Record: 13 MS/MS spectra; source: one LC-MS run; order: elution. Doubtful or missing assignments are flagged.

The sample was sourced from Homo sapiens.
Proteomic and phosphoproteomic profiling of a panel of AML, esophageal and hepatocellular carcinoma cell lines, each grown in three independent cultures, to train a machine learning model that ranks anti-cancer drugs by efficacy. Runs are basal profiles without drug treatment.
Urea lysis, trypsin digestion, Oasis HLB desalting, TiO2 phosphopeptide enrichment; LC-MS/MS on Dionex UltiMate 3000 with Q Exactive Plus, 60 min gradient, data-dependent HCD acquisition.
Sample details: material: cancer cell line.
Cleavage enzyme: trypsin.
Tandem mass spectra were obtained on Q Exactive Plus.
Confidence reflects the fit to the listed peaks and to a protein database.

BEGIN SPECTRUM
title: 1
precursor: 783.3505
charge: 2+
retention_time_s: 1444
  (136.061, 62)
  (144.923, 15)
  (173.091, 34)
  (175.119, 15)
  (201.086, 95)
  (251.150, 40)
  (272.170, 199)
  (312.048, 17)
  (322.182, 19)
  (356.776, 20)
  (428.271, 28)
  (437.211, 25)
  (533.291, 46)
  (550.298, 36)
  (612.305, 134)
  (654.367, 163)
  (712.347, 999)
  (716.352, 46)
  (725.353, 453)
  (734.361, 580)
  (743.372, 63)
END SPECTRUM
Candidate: AEATSSPTS[Phospho]PERPR (about even); AEATSS[Phospho]PTSPERPR (less likely); AEATS[Phospho]SPTSPERPR (less likely)
Peak assignments, assuming the first: y1 (175.119), y2 (272.170), y3 (428.271), y5 (654.367), b2 (201.086), a2 (173.091), prec-H3PO4++ (734.361)

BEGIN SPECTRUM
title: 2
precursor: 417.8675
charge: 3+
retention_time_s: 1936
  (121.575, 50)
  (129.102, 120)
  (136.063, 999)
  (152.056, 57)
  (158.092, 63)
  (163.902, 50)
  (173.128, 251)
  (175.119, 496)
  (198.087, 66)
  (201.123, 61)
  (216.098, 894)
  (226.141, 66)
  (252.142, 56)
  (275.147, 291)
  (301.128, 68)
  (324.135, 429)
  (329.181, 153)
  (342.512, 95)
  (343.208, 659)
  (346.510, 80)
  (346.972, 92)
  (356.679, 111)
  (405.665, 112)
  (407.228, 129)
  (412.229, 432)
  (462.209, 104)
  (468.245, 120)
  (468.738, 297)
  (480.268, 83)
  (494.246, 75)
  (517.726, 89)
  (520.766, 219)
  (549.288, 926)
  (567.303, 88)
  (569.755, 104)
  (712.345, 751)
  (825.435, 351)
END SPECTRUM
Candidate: LSQLYHS[Phospho]PAR (almost certain)
Modifications: phosphorylation on S7
Bonds covered: 7 of 9
Peak assignments: y1 (175.119), y3 (343.208), y5++ (324.135), y6++ (405.665), y7++ (462.209), y9++ (569.755), b2 (201.123), b3 (329.181), y1-NH3 (158.092), y4-H3PO4 (412.229), y5-H3PO4 (549.288), y5-H3PO4++ (275.147), y6-H3PO4 (712.345), y6-H3PO4++ (356.679), y7-H3PO4 (825.435), y8-NH3++ (517.726), y9-H3PO4++ (520.766), a2 (173.128), SQ-H2O internal (198.087), SQ internal (216.098), YH internal (301.128)

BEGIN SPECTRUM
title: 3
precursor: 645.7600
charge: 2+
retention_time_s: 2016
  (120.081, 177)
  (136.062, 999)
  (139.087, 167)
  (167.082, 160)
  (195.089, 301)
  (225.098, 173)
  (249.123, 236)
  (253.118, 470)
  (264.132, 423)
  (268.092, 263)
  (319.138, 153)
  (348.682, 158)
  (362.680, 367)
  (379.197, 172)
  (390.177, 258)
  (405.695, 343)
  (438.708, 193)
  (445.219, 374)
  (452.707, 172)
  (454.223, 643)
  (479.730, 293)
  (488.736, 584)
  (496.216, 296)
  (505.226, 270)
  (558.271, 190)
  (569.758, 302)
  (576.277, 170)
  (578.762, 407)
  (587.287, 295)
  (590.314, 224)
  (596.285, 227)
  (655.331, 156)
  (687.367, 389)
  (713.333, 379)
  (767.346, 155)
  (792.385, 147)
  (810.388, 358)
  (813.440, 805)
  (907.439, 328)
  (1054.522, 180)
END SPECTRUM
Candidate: ESS[Phospho]PPHSVHSF (highly likely); ES[Phospho]SPPHSVHSF (less likely)
Modifications: phosphorylation on S3
Bonds covered: 6 of 10
Peak assignments, assuming the first: y2 (253.118), y3 (390.177), y5 (576.277), y6 (713.333), y7 (810.388), y7++ (405.695), y8 (907.439), y8++ (454.223), y5-H2O (558.271), y8-H2O++ (445.219), y9-H3PO4++ (488.736), PPHSVH internal (655.331), imm. F (120.081)

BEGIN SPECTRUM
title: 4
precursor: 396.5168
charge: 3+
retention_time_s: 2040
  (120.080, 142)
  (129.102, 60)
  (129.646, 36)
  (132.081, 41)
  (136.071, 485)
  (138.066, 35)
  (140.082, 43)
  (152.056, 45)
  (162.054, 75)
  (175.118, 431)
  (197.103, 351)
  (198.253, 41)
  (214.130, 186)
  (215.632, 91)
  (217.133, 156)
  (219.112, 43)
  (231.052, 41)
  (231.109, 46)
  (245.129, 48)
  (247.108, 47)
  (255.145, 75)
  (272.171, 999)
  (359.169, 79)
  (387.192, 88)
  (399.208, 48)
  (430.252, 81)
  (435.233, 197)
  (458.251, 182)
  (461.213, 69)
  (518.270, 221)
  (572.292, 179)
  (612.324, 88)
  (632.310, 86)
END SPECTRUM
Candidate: GRPFNT[Phospho]YPR (almost certain)
Modifications: phosphorylation on T6
Bonds covered: 6 of 8
Peak assignments: y1 (175.118), y2 (272.171), y3 (435.233), b2 (214.130), b4 (458.251), b5 (572.292), y2-NH3 (255.145), y4-H3PO4 (518.270), y5-H3PO4 (632.310), b2-NH3 (197.103), a4 (430.252), PF-CO internal (217.133), PF internal (245.129), PFN internal (359.169), imm. F (120.080)

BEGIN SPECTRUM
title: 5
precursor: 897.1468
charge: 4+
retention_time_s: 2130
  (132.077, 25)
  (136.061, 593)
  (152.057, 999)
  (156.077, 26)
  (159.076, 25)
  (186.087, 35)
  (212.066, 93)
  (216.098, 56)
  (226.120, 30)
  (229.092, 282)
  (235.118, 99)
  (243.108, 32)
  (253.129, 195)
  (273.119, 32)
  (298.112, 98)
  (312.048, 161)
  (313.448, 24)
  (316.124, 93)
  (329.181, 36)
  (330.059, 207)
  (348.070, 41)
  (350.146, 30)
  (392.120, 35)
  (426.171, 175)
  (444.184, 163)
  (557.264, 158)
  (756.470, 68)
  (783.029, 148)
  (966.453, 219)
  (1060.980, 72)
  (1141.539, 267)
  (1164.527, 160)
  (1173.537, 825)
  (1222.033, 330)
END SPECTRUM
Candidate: NNSQIASGQNQPQAAAGSHQLSM[Oxidation]GQPHNAAGPS[Phospho]PH (highly likely)
Modifications: oxidation on M23 and phosphorylation on S33
Bonds covered: 6 of 34
Peak assignments: y1 (156.077), y2 (253.129), b2 (229.092), b3 (316.124), b4 (444.184), b5 (557.264), y2-H2O (235.118), y10-H3PO4 (966.453), y22-H3PO4++ (1060.980), y24-H3PO4++ (1173.537), b2-NH3 (212.066), b3-H2O (298.112), b4-H2O (426.171), AS internal (159.076), GQ internal (186.087), SQ internal (216.098), QP internal (226.120), QN internal (243.108), SGQ internal (273.119), SQI internal (329.181)

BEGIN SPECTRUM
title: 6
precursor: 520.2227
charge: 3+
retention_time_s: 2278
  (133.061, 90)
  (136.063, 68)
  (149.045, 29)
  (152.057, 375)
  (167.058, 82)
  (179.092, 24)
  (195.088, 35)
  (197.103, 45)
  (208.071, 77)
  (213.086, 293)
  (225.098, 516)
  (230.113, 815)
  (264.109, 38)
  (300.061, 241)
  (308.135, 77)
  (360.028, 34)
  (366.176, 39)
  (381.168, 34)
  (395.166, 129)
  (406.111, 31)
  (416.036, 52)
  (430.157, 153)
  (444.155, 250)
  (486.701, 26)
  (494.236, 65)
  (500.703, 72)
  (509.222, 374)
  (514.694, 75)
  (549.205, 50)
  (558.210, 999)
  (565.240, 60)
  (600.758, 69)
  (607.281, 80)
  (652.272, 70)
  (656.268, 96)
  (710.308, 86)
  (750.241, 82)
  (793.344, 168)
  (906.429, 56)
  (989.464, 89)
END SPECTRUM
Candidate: SHT[Phospho]SEGAHLDITPN (more likely than not); SHTS[Phospho]EGAHLDITPN (less likely)
Peak assignments, assuming the first: y1 (133.061), y2 (230.113), b2 (225.098), b3 (406.111), b7 (750.241), b8++ (444.155), b10++ (558.210), y2-NH3 (213.086), b3-H3PO4 (308.135), b4-H3PO4 (395.166), b7-H3PO4 (652.272), b10-H3PO4++ (509.222), b10-H2O++ (549.205), b12-H2O++ (656.268), a2 (197.103), HLD internal (366.176)

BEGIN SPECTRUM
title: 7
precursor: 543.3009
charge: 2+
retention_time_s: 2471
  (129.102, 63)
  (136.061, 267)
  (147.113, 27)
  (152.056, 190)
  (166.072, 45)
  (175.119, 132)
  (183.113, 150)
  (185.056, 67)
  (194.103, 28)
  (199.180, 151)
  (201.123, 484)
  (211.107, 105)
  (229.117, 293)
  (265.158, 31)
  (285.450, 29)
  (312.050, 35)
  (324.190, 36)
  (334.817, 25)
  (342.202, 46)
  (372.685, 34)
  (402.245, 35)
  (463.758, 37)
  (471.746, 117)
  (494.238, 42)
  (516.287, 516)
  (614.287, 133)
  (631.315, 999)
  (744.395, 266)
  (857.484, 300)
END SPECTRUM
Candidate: EVLIN[Deamidated]NINR (almost certain)
Modifications: deamidation on N5
Bonds covered: 6 of 8
Peak assignments: y1 (175.119), y3 (402.245), y4 (516.287), y5 (631.315), y6 (744.395), y7 (857.484), b2 (229.117), b3 (342.202), y5-NH3 (614.287), b2-H2O (211.107), b3-H2O (324.190), a2 (201.123)

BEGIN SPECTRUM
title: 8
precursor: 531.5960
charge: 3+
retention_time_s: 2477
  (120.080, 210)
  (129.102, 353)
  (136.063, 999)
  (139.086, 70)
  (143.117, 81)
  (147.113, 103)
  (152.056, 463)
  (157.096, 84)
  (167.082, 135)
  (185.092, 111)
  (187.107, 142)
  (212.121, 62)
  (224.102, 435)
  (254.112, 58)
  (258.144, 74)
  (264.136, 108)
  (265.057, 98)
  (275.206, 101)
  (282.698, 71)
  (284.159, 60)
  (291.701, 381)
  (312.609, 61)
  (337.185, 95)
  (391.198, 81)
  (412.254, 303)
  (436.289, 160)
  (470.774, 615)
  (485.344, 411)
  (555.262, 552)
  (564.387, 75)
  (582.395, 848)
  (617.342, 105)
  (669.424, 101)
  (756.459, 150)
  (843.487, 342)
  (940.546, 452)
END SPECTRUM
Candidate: S[Phospho]PGLSMPSSSPPIKK (almost certain)
Modifications: phosphorylation on S1
Bonds covered: 9 of 14
Peak assignments: y1 (147.113), y2 (275.206), y4 (485.344), y5 (582.395), y5++ (291.701), y6 (669.424), y7 (756.459), y8 (843.487), y9 (940.546), y9++ (470.774), b2 (265.057), y1-H2O (129.102), b2-H3PO4 (167.082), b3-H3PO4 (224.102), b4-H3PO4 (337.185), b6-H3PO4 (555.262), PS-CO internal (157.096), PS internal (185.092), GLS internal (258.144), PPIK internal (436.289)

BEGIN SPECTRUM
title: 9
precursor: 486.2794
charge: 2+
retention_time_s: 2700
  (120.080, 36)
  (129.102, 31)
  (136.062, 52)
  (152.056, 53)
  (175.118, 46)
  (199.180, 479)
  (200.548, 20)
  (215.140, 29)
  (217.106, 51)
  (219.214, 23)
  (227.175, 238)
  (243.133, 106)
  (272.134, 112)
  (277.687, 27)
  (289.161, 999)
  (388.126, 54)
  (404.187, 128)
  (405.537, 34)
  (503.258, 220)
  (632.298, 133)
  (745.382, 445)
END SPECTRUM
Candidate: ILLEVN[Deamidated]NR (almost certain)
Modifications: deamidation on N6
Bonds covered: 6 of 7
Peak assignments: y1 (175.118), y2 (289.161), y3 (404.187), y4 (503.258), y5 (632.298), y6 (745.382), b2 (227.175), y2-NH3 (272.134), a2 (199.180), LE-CO internal (215.140), LE internal (243.133)

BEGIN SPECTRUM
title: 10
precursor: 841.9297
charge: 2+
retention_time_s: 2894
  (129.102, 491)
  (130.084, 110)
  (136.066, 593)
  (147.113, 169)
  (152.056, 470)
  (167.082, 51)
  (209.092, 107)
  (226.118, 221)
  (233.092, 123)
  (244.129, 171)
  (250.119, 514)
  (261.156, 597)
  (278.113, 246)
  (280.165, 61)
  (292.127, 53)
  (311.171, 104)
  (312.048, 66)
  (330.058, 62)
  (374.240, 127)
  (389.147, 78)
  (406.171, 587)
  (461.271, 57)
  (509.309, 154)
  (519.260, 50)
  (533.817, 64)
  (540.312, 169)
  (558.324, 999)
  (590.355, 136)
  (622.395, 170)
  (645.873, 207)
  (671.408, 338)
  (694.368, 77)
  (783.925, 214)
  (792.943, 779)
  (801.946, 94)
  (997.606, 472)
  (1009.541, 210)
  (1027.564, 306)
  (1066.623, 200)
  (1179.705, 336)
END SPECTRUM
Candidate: NYQLS[Phospho]PTKLPSINK (almost certain)
Modifications: phosphorylation on S5
Bonds covered: 10 of 13
Peak assignments: y1 (147.113), y2 (261.156), y3 (374.240), y4 (461.271), y5 (558.324), y6 (671.408), y9 (997.606), b2 (278.113), b3 (406.171), b4 (519.260), y1-H2O (129.102), y1-NH3 (130.084), y2-NH3 (244.129), y5-H2O (540.312), y10-H3PO4 (1066.623), y10-H3PO4++ (533.817), y11-H3PO4 (1179.705), y11-H3PO4++ (590.355), y12-H2O++ (694.368), b3-NH3 (389.147), b9-H3PO4 (1027.564), a2 (250.119), prec-H3PO4++ (792.943), YQ internal (292.127)

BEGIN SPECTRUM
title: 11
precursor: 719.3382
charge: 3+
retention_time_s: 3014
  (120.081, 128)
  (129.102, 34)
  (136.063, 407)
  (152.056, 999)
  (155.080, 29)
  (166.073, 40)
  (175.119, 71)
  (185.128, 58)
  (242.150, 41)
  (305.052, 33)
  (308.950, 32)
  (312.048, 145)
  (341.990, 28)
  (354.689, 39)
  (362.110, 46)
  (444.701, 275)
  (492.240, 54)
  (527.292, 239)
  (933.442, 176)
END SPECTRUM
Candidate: ALAAEAEAAAQAAEPPS[Phospho]PPASR (about even)
Peak assignments: y1 (175.119), y8++ (444.701), b2 (185.128), b6 (527.292), PPS[Phospho] internal (362.110)

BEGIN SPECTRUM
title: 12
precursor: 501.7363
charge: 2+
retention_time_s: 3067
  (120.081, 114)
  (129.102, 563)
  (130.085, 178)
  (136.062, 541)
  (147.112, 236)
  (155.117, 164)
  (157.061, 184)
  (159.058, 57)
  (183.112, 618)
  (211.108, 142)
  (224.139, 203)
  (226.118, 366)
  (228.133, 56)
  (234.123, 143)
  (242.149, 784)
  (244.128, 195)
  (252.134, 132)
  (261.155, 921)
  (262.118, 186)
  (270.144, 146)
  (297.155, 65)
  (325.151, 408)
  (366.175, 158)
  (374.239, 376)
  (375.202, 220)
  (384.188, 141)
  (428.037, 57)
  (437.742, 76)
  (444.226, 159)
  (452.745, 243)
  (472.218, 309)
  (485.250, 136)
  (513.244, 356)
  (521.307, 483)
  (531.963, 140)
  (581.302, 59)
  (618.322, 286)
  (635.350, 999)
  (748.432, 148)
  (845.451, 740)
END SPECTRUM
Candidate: SS[Phospho]LNFLNK (about even); S[Phospho]SLNFLNK (about even)
Peak assignments, assuming the first: y1 (147.112), y2 (261.155), y3 (374.239), y4 (521.307), y5 (635.350), y6 (748.432), y1-H2O (129.102), y1-NH3 (130.085), y2-NH3 (244.128), y5-NH3 (618.322), b2-H3PO4 (157.061), b3-H3PO4 (270.144), b4-H3PO4 (384.188), prec-H3PO4++ (452.745), LN internal (228.133), NF-CO internal (234.123), NF internal (262.118), LNF internal (375.202), imm. F (120.081)

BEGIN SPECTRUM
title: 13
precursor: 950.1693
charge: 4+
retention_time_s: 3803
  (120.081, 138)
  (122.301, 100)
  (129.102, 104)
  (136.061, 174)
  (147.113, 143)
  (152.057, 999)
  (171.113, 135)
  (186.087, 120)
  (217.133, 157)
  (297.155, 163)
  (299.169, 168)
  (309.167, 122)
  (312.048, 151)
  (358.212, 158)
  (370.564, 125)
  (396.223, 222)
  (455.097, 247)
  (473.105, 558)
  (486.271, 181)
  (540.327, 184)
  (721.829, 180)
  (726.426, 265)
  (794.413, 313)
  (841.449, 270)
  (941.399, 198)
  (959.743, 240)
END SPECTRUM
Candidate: LGGS[Phospho]VLGQIPFLQNC[Carbamidomethyl]EDEDSDEDDELDSVQHKK isolated at M+1 (more likely than not); LGGSVLGQIPFLQNC[Carbamidomethyl]EDEDS[Phospho]DEDDELDSVQHKK isolated at M+1 (less likely)
Peak assignments, assuming the first: y1 (147.113), y4 (540.327), y6 (726.426), y7 (841.449), b2 (171.113), y1-H2O (129.102), b4-H3PO4 (297.155), b5-H3PO4 (396.223), LGQ internal (299.169), IPF internal (358.212), QIPF internal (486.271), imm. F (120.081)